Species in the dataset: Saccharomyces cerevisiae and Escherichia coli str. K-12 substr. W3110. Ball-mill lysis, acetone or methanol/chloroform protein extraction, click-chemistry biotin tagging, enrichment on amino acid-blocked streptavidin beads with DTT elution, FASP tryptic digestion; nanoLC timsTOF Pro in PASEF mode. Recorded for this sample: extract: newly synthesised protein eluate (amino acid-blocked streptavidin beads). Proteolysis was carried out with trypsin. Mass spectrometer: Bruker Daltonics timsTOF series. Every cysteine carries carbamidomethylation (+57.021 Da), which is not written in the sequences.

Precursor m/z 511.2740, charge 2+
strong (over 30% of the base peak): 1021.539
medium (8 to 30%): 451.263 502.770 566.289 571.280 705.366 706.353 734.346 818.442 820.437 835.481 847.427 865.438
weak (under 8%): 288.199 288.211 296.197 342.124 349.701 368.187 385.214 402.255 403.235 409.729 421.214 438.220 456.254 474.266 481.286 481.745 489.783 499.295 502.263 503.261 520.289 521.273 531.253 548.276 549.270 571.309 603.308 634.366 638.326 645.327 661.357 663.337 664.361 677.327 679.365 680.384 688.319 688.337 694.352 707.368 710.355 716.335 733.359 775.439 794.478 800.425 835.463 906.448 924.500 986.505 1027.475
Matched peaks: y2 = 288.20; internal-LRD = 385.21; y6-NH3²⁺ = 409.73; y3 = 451.26; b4 = 456.25; prec-H2O²⁺ = 502.26; y4-H2O = 548.28; y4-NH3 = 549.27; y4 = 566.29; b5 = 571.28; y5-NH3 = 705.37; b6-H2O = 716.34; b6 = 734.35; y6-NH3 = 818.44; y6 = 835.48; b7 = 847.43; prec = 1021.54
Ranked matches:
#1 GELRDYLR | 0.98
Modified residues: none
Calculated monoisotopic mass: 1020.5352 Da
Mass error: -1.8 ppm
Intensity explained: 61%
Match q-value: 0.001
Source protein: Beta-galactosidase (lacZ, P00722)
Protein's organism: Escherichia coli
Observed mass: 1020.533 Da
Specificity: one end was not made by the enzyme
Order taken from the database: G1-E2, L3-R4